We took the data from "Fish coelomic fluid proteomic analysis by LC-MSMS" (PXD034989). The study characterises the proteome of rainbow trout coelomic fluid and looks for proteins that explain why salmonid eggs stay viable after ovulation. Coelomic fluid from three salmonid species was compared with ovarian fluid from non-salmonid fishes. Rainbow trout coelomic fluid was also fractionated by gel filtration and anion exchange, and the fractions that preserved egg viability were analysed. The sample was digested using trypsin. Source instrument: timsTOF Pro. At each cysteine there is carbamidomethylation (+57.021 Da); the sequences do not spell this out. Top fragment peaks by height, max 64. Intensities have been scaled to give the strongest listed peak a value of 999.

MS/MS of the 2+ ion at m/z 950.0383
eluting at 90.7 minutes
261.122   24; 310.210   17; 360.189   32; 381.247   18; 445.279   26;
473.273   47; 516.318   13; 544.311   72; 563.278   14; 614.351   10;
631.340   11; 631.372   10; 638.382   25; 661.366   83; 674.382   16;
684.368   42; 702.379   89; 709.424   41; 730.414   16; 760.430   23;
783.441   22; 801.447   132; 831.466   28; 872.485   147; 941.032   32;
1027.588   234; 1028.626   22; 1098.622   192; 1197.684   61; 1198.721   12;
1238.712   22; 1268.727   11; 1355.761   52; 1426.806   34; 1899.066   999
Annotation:
* 661.366 = y5+
* 760.430 = y6+
* 831.466 = y7+
* 1027.588 = y9+
* 1098.622 = y10+
* 1197.684 = y11+
* 1268.727 = y12+
* 1355.761 = y13+
* 1426.806 = y14+
* 261.122 = b2+
* 360.189 = b3+
* 473.273 = b4+
* 544.311 = b5+
* 631.340 = b6+
* 702.379 = b7+
* 801.447 = b8+
* 872.485 = b9+
* 1238.712 = b13+
* 684.368 = b7-H2O+
* 783.441 = b8-H2O+
* 445.279 = a4+
* 516.318 = a5+
* 674.382 = a7+
* 941.032 = precursor-H2O++
* 1899.066 = precursor+
* 310.210 = internal-PVL
* 381.247 = internal-PVLA
Potential peptides:
  YPVLASAVAPVAVPFELR [0.99]
Modifications: none
Chemical formula: C91H143N21O23
Monoisotopic mass: 1898.0666 Da
Precursor error: -2.4 ppm
Bond coverage: 11 of 17
Protein match: Zona pellucida sperm-binding protein 3 (A0A8C9XXY7)
Position in protein: 56-73
Observed mass: 1898.062 Da